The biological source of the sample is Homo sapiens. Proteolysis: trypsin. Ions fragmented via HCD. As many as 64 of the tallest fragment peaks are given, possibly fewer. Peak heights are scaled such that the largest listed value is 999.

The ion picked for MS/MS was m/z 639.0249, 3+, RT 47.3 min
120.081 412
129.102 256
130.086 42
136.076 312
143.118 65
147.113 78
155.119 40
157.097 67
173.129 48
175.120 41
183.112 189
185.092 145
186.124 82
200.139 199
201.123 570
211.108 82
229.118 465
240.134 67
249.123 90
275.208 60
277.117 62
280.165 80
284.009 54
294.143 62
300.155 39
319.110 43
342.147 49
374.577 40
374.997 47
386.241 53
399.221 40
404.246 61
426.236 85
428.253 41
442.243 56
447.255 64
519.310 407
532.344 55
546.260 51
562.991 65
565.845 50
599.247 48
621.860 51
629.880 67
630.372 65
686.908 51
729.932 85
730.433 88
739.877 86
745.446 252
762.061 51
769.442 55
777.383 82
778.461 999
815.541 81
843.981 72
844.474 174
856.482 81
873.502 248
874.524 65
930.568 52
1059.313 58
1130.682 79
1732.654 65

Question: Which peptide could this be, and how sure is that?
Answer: EVMPSIQSLDALVKEKK
Match confidence: 0.99
Could also be: none

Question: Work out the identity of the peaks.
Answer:
* 147.113 = y1
* 275.208 = y2
* 404.246 = y3
* 532.344 = y4
* 815.541 = y7
* 930.568 = y8
* 1130.682 = y10
* 565.845 = y10^2+
* 629.880 = y11^2+
* 729.932 = y13^2+
* 778.461 = y14^2+
* 519.310 = y14^3+
* 843.981 = y15^2+
* 562.991 = y15^3+
* 229.118 = b2
* 129.102 = y1-18
* 130.086 = y1-17
* 386.241 = y3-18
* 769.442 = y14-18^2+
* 211.108 = b2-18
* 342.147 = b3-18
* 201.123 = a2
* 300.155 = internal LDA
* 426.236 = internal PSIQ
* 730.433 = y13^2+ 13C